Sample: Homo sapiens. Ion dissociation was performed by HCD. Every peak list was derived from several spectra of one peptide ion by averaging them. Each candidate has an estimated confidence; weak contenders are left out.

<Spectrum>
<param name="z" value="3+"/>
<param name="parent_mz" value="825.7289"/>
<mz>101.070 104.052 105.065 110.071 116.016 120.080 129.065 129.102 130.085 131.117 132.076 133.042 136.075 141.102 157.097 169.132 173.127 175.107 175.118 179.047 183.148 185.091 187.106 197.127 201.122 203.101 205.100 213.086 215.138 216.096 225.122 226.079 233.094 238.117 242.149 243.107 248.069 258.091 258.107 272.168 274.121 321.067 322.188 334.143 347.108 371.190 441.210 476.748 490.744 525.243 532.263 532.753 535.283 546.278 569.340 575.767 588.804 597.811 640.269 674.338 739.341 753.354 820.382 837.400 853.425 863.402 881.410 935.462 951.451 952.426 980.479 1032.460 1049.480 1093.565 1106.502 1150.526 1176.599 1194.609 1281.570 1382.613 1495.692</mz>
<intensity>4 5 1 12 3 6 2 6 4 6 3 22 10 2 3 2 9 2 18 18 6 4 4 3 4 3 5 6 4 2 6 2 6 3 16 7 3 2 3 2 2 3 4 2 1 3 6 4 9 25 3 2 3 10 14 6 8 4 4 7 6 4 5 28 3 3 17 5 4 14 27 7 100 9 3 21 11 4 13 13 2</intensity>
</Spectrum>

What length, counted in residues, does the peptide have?
21 amino acid residues.

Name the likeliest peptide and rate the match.
IQEASHSQVLTMTPDYQSHFR (very high)

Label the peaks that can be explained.
1049.480: y(8) | 837.400: y(6) | 980.479: b(9) | 525.243: y(8)++ | 1150.526: y(9) | 175.118: y(1) | 881.410: b(8) | 242.149: b(2) | 952.426: y(7) | 1382.613: y(11) | 1281.570: y(10) | 110.071: imm H | 1176.599: b(11)-H2O | 136.075: imm Y | 546.278: y(4) | 1093.565: b(10) | 490.744: b(9)++ | 588.804: b(11)-H2O++ | 674.338: y(5) | 1032.460: y(8)-NH3 | 739.341: y(12)-H2O++ | 213.086: internal-PD | 233.094: internal-TM | 441.210: b(8)++ | 120.080: imm F | 225.122: b(2)-NH3 | 575.767: y(9)++ | 104.052: imm M | 820.382: y(6)-NH3 | 205.100: internal-TM-CO | 101.070: imm Q | 597.811: b(11)++ | 322.188: y(2) | 215.138: internal-LT | 1194.609: b(11) | 753.354: b(7) | 185.091: internal-PD-CO | 197.127: internal-LT-H2O | 863.402: b(8)-H2O | 853.425: a(8) | 371.190: b(3) | 258.107: internal-QE | 216.096: internal-SQ | 1495.692: y(12) | 334.143: internal-TMT

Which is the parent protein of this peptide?
Keratin, type I cuticular Ha2 (KRT32, Q14532), residues 128 to 148.

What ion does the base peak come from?
m/z 1049.480 is due to y(8), that is, the last 8 residues (PDYQSHFR), charge 1+.